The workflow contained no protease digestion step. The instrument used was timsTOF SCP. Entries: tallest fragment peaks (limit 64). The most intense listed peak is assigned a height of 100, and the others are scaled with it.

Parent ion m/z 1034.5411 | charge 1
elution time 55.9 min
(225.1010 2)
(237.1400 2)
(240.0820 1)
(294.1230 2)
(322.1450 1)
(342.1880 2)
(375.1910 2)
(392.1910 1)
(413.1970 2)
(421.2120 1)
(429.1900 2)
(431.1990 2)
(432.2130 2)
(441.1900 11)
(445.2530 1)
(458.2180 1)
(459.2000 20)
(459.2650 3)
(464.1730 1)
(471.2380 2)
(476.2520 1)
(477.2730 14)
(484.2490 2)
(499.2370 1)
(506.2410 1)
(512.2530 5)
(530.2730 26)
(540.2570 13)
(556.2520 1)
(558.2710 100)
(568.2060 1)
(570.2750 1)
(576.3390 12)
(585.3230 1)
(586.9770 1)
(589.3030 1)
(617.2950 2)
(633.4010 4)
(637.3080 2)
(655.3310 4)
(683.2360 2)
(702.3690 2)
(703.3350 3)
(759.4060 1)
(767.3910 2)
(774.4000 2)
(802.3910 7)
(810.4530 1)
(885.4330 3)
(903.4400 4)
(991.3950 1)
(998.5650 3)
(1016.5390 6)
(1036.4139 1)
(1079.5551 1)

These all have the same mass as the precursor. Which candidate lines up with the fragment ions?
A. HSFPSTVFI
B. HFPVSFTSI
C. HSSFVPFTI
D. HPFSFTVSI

HSSFVPFTI, listed as C. How many b and y ions match? 4 for A, 1 for B, 9 for C and 1 for D.

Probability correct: 99%
Peaks accounted for:
* 225.1010 = b_2+
* 322.1450 = internal-SSF
* 421.2120 = internal-SSFV
* 431.1990 = a_4+
* 441.1900 = b_4-H2O+
* 445.2530 = internal-VPFT
* 459.2000 = b_4+
* 459.2650 = y_4-H2O+
* 477.2730 = y_4+
* 530.2730 = a_5+
* 540.2570 = b_5-H2O+
* 558.2710 = b_5+
* 576.3390 = y_5+
* 637.3080 = b_6-H2O+
* 655.3310 = b_6+
* 774.4000 = a_7+
* 802.3910 = b_7+
* 810.4530 = y_7+
* 885.4330 = b_8-H2O+
* 903.4400 = b_8+
* 1016.5390 = p-H2O+